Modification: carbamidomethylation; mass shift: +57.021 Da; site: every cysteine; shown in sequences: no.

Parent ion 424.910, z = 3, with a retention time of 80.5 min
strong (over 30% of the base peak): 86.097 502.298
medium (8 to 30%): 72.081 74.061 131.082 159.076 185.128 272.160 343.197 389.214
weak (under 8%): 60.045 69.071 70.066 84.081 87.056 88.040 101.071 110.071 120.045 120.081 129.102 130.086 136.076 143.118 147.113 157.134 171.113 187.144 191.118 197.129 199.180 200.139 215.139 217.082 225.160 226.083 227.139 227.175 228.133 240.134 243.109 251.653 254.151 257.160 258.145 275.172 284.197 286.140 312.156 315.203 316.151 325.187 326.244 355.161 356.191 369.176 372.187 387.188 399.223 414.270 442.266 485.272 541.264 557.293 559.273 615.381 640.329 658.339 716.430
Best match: SALAVDTILNQK (confidence 99%)
Elemental formula: C55H97N15O19 | Matched intensity: 91% | Species: Cryptococcus neoformans | Order taken from the database: S1-A2
Annotated peaks:
imm. L/I: 86.097
y4: 502.298
a2: 131.082
b2: 159.076
y3: 389.214
y1^2+: 74.061
imm. V: 72.081
b4: 343.197
internal-AL: 185.128
b3: 272.160
imm. D: 88.040
internal-AL-CO: 157.134
internal-IL: 227.175
y5: 615.381
a1: 60.045
b5: 442.266
internal-AV-CO: 143.118
y2-NH3: 258.145
y2: 275.172
internal-TI-CO: 187.144
y3-NH3: 372.187
internal-IL-CO: 199.180
y1-H2O: 129.102
imm. Q: 101.071
b4-H2O: 325.187
internal-NQ: 243.109
imm. N: 87.056
b7: 658.339
y1: 147.113
y4-NH3: 485.272
internal-LN: 228.133
internal-AV: 171.113
internal-LNQ: 356.191
y2-H2O: 257.160
a5: 414.270
b3-H2O: 254.151
internal-LAVD: 399.223
internal-LN-CO: 200.139
y4^2+: 251.653
b6: 557.293
internal-DT: 217.082
internal-VDT: 316.151
b7-H2O: 640.329
imm. K-NH3: 84.081
internal-AVDT: 387.188
internal-LAV: 284.197
y6: 716.430
internal-AVD: 286.140
internal-TI: 215.139
a4: 315.203
y1-NH3: 130.086
internal-TI-H2O: 197.129

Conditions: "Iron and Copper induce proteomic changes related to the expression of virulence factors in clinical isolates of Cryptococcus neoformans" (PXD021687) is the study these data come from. The sample was taken from Cryptococcus neoformans VNI. Experimental condition: strain: clinical isolate 2807 (VNI); material: cytoplasmic protein extract of yeast cells; medium: minimal medium. Digestion was done with trypsin. Note that the instrument was Q Exactive HF.